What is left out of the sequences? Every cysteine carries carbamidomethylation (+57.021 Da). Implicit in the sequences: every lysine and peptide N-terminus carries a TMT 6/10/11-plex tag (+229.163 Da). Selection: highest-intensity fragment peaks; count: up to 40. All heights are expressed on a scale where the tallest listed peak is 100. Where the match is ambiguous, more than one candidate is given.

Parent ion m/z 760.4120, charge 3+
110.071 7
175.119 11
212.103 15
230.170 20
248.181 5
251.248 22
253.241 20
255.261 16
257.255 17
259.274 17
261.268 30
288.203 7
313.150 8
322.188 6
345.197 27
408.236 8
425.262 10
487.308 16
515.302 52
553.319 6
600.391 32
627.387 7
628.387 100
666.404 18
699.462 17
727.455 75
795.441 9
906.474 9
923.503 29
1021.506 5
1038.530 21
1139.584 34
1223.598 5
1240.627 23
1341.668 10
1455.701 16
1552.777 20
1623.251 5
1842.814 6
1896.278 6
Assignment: N(deam)GLLVPNTTTDQELQHIR (confident, 99%)
Mods: deamidation on N1; Molecular formula: C95[13C]4H164N27[15N]O33; Monoisotopic mass: 2278.2120 Da; Share of listed intensity explained: 78%; Bond coverage: 15 of 17; Order taken from the database: G2-L3, P6-N7
Fragment annotation:
110.071 7 imm. H
175.119 11 y1
212.103 15 int(PN)
230.170 20 tag ion
248.181 5 ?
251.248 22 ?
253.241 20 ?
255.261 16 ?
257.255 17 ?
259.274 17 ?
261.268 30 ?
288.203 7 y2
313.150 8 int(PNT)
322.188 6 ?
345.197 27 b1
408.236 8 y3-17
425.262 10 y3
487.308 16 a3
515.302 52 b3
553.319 6 y4
600.391 32 a4
627.387 7 ?
628.387 100 b4
666.404 18 y5
699.462 17 a5
727.455 75 b5
795.441 9 y6
906.474 9 y7-17
923.503 29 y7
1021.506 5 y8-17
1038.530 21 y8
1139.584 34 y9
1223.598 5 y10-17
1240.627 23 y10
1341.668 10 y11
1455.701 16 ?
1552.777 20 y13
1623.251 5 ?
1842.814 6 ?
1896.278 6 ?

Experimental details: The specimen is from Mytilus galloprovincialis. Recorded for this sample: run type: fraction series; material: gills; mixed conditions: control, solvent control (acetone) and TDCPP 10 µg/L at 7 and 28 days; extract: high pH reversed-phase peptide fraction; fraction: fraction 3. The digestion used trypsin. Instrument used: LTQ Orbitrap Elite.